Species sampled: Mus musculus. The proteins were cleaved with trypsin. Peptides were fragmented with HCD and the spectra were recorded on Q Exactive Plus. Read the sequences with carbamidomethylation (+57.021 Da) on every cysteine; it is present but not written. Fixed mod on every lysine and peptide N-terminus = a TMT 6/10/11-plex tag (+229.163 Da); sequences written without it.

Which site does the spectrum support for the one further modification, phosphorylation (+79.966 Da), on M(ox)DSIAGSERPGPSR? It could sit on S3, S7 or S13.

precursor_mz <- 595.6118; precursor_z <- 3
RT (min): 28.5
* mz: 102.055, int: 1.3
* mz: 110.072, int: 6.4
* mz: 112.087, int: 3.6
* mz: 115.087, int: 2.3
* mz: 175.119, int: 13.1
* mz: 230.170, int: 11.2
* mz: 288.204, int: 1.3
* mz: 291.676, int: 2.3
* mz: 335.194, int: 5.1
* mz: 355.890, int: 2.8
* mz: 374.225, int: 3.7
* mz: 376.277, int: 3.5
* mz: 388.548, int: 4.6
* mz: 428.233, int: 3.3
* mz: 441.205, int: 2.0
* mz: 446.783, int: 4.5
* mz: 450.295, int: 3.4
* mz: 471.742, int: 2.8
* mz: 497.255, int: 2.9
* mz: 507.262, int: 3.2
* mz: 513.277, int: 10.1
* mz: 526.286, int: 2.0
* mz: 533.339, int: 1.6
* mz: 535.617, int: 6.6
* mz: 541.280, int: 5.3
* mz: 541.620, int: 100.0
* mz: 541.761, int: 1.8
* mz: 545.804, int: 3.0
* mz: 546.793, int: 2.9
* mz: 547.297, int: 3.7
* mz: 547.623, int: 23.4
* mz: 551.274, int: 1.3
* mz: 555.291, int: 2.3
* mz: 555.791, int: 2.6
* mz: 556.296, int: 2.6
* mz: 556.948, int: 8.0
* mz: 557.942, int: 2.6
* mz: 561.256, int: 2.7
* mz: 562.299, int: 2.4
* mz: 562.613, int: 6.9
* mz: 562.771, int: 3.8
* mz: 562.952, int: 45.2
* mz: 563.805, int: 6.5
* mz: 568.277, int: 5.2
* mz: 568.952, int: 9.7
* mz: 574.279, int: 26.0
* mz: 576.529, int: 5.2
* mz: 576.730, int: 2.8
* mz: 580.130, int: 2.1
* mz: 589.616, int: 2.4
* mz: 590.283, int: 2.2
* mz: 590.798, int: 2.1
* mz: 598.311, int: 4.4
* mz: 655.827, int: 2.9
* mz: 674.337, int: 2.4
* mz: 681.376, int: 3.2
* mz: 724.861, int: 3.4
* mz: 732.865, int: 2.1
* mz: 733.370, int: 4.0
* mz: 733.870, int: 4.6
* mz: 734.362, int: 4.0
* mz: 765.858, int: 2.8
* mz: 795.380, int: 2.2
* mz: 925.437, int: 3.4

M(ox)DS(ph)IAGSERPGPSR, modified at S3. It is S3, and not S7, that fits y9++ at 471.742, y10++ at 507.262 and y11++ at 563.805. What is seen for y6++ at 335.194, y5 at 513.277 and y11++ at 563.805 fits S3 and does not fit S13.

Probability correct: 99%
Explained peaks:
mz,ion
562.952,precursor-H3PO4+++
574.279,precursor-CH4SO+++
175.119,y1
230.170,whole tag
513.277,y5
563.805,y11++
335.194,y6++
598.311,y12-H3PO4++
112.087,imm(R-NH3)
925.437,y9-NH3
428.233,b2-CH4SO
507.262,y10++
655.827,y13-H3PO4++
471.742,y9++
561.256,b3-H3PO4
556.296,y11-NH3++ 13C2
555.791,y11-NH3++ 13C
674.337,b4-H3PO4
589.616,precursor-H2O+++
555.291,y11-NH3++
102.055,imm(E)